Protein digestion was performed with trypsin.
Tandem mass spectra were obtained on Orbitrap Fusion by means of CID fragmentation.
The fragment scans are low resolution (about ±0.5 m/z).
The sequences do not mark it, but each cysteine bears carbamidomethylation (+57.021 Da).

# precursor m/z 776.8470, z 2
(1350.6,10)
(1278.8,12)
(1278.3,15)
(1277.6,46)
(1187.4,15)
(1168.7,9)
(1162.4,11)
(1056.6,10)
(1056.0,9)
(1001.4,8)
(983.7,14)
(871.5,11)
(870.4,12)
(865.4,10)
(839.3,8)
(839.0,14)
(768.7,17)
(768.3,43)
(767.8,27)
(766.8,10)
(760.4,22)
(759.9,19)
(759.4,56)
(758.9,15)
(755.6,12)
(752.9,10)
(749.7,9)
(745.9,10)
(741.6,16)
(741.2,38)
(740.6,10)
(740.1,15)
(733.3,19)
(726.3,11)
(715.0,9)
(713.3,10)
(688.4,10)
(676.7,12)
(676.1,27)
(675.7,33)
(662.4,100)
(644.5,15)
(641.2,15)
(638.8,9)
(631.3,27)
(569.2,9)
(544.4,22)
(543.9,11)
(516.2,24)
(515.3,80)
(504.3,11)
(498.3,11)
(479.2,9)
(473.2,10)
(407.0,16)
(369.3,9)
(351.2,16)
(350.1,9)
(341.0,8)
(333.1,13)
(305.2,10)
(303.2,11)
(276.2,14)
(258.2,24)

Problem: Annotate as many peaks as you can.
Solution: 276.2 y_2, 504.3 y_4, 641.2 y_5, 870.4 y_7, 1001.4 y_8, 1187.4 y_10, 1350.6 y_11, 675.7 y_11^2, 726.3 y_12^2, 1162.4 b_10, 1277.6 b_11, 768.3 parent-H2O^2

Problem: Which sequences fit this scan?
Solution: TTYGEMTQHLDEK (confident)